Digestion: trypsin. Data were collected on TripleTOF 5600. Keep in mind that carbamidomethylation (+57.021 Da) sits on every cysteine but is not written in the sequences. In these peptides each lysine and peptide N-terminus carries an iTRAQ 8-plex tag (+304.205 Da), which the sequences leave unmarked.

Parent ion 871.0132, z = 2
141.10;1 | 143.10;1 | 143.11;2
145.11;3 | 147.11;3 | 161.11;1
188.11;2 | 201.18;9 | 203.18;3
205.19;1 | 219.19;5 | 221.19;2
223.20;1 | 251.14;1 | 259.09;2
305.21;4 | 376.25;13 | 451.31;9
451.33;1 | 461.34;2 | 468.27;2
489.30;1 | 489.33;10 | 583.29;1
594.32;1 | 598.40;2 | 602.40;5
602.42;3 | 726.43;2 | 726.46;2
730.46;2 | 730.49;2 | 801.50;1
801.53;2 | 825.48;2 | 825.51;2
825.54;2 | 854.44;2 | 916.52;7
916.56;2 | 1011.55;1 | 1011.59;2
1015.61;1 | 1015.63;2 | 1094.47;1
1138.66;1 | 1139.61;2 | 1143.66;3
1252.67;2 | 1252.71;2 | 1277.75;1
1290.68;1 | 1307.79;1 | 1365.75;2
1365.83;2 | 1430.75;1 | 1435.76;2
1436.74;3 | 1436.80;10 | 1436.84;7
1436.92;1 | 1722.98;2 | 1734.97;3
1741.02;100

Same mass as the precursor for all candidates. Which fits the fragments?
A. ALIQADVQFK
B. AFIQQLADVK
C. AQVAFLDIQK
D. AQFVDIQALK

Answer: A
Match counts for b and y ions: 15 for A, 3 for B, 3 for C and 2 for D.

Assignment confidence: 99%
Peaks accounted for: whole tag 305.21 | b1 376.25 | a2 461.34 | b2 489.33 | y2 598.40 | b3 602.42 | y3 726.46 | b4 730.49 | b5 801.50 | y4 825.51 | b6 916.52 | y6 1011.59 | b7 1015.61 | y7 1139.61 | b8 1143.66 | y8 1252.71 | y9 1365.83